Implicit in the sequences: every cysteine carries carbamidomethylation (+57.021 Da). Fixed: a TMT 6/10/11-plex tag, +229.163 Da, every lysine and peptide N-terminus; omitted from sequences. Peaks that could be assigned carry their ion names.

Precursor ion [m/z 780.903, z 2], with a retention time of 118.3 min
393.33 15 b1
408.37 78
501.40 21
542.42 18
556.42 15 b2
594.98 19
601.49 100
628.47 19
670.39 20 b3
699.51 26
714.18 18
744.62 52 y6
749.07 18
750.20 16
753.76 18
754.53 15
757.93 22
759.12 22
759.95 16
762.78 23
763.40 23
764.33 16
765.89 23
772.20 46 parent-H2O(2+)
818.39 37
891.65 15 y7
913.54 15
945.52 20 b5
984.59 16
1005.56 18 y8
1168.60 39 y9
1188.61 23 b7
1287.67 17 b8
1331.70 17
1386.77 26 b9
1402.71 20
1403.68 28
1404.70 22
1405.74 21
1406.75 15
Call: YYNFQNEVVR
Reliability: 0.99
Not ruled out: none close
PTMs: only the fixed ones
Chemical formula: C69[13C]4H106N17[15N]O20
Calculated mass: 1559.7935 Da
Bonds covered: 8 of 9
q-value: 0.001
Protein: 2'-5'-oligoadenylate synthase-like protein 2 (Oasl2, Q9Z2F2)
Position in protein: 283-292
Organism: Mus musculus
Residues the ladder does not order: N6-E7

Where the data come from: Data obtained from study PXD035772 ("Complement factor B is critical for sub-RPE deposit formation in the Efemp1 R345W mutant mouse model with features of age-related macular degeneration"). Organism of origin: Mus musculus. The enzyme used for digestion was trypsin. Fragment spectra were generated by CID and measured on Orbitrap Fusion Lumos. Fragment m/z values are accurate only to about 0.5.